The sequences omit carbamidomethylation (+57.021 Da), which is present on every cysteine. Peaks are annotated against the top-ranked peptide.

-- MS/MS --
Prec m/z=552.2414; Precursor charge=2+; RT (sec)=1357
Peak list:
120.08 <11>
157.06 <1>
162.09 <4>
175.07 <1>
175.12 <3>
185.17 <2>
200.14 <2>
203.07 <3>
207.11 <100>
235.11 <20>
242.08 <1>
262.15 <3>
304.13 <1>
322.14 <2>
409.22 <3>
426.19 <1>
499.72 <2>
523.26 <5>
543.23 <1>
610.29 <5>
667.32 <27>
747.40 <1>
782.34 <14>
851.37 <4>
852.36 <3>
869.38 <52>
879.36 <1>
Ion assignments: 120.08 Imm-F, 175.07 int. SD-CO, 175.12 y1, 203.07 int. SD, 207.11 a2, 235.11 b2, 262.15 y2, 304.13 b3-H2O, 322.14 b3, 409.22 y3, 426.19 y8-H2O++, 499.72 y9-H2O++, 523.26 y4, 543.23 precursor-H2O++, 610.29 y5, 667.32 y6, 782.34 y7, 851.37 y8-H2O, 869.38 y8
Rank 1: SFSDGSNFSR (confidence 0.99)
Precursor mass error: +0.3 ppm; Intensity explained: 94%; Cleavages seen: 8 of 9; Measured neutral mass: 1102.468 Da

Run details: Conditions of this sample: run type: standard. The fragments were produced by HCD. Sample: chemically synthesised peptides.